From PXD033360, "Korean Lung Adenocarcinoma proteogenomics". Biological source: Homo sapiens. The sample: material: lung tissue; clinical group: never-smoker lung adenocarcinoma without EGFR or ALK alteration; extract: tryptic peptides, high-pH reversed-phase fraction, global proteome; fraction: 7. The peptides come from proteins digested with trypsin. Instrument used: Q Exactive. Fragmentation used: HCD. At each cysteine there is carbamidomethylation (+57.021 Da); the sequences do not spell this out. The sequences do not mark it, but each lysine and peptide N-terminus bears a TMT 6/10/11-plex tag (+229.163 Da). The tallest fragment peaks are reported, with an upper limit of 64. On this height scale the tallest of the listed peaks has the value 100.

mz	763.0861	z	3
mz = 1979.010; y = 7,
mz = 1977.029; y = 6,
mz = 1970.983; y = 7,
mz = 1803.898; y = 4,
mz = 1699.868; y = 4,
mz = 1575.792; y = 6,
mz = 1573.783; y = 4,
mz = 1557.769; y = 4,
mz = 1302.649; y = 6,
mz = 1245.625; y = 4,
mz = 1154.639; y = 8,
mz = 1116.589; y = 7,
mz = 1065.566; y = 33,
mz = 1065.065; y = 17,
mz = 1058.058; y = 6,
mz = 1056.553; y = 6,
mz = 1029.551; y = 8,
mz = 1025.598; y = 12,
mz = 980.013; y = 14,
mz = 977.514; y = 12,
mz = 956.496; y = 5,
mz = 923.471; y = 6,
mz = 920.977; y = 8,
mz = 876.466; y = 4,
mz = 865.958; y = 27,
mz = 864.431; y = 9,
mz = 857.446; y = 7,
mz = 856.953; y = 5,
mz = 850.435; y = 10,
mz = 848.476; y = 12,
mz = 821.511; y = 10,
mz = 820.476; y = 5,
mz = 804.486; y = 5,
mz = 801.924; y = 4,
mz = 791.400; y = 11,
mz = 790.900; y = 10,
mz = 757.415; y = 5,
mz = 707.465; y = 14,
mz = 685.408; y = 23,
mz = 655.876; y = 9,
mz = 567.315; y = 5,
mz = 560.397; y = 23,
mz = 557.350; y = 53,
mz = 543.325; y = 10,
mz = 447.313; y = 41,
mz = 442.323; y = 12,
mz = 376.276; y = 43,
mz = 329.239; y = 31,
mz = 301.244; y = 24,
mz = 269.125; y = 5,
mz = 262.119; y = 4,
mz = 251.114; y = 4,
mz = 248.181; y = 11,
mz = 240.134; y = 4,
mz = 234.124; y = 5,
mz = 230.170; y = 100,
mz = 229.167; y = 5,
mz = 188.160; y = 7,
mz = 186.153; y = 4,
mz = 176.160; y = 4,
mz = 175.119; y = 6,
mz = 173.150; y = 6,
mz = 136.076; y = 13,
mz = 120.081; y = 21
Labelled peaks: 120.08 -> imm(F); 136.08 -> imm(Y); 230.17 -> intact tag; 234.12 -> internal-FN-CO; 262.12 -> internal-FN; 301.24 -> a1; 329.24 -> b1; 376.28 -> y1; 442.32 -> b2; 447.31 -> y2; 557.35 -> b3; 560.40 -> y3; 567.32 -> b7^2+; 655.88 -> y9^2+; 685.41 -> b4; 707.47 -> y4; 757.42 -> parent-NH3^3+; 790.90 -> b11^2+; 791.40 -> b11^2+ iso1; 801.92 -> y11^2+; 804.49 -> y5-NH3; 820.48 -> a5; 821.51 -> y5; 848.48 -> b5; 856.95 -> y12-H2O^2+; 857.45 -> y12-NH3^2+; 864.43 -> b12^2+; 865.96 -> y12^2+; 920.98 -> b13^2+; 923.47 -> y13^2+; 956.50 -> b14^2+; 977.51 -> b6; 980.01 -> y14^2+; 1025.60 -> y7; 1116.59 -> b7-NH3; 1154.64 -> y8; 1245.63 -> b8-NH3; 1302.65 -> b9-NH3
Possible identities:
#1 VLDQYEREGFNFLAK - 99%
Chemical formula: C100[13C]8H165N23[15N]2O29
Calculated monoisotopic mass: 2286.2414 Da
Error: -2.2 ppm
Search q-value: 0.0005
Measured neutral mass: 2286.236 Da
Order not shown by the fragments: G9-F10